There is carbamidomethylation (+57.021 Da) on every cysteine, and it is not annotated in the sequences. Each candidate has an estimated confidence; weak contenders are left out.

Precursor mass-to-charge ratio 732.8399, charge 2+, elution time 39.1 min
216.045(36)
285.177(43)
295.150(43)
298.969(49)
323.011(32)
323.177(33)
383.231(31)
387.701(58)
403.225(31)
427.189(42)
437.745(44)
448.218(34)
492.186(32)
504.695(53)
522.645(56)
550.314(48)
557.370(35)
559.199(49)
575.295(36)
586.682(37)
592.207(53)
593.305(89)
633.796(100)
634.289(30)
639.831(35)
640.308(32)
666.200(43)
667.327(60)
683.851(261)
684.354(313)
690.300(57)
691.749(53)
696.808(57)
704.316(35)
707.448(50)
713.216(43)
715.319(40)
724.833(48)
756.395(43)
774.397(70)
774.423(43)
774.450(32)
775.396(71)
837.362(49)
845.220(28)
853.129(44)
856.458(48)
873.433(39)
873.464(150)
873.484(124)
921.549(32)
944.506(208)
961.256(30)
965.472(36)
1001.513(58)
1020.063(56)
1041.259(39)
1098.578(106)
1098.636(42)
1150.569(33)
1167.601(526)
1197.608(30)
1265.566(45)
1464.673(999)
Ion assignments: y3 +LDR at 403.225 | y6 +EEI at 774.397 | y6++ at 387.701 | y7 +V at 873.464 | y8 +A at 944.506 | y9 +G at 1001.513 | y10 +P at 1098.578 | y11 +S[Phospho] at 1265.566 | b6 at 592.207 | y6-H2O at 756.395 | y11-H3PO4 at 1167.601 | b7-H3PO4 at 593.305 | precursor-H3PO4++ at 683.851 | precursor at 1464.673 | precursor-H3PO4++ isotope at 684.354
Shortlist:
  AQS[Phospho]PGAVEEILDR: confident, 99%
Modifications: phosphorylation on S3
Chemical formula: C58H98N17O25P
Theoretical neutral mass: 1463.6657 Da
Cleavages seen: 7 of 12
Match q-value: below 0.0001
Neutral mass: 1463.665 Da
Residues the ladder does not order: A1-Q2, E8-I10, L11-R13

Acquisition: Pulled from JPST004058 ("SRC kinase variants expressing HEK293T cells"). The sample was prepared from Homo sapiens. Experimental condition: strain: HEK293T; material: cell lysate; extract: TiO2 phosphopeptide enrichment. Peptides were produced with trypsin as the protease.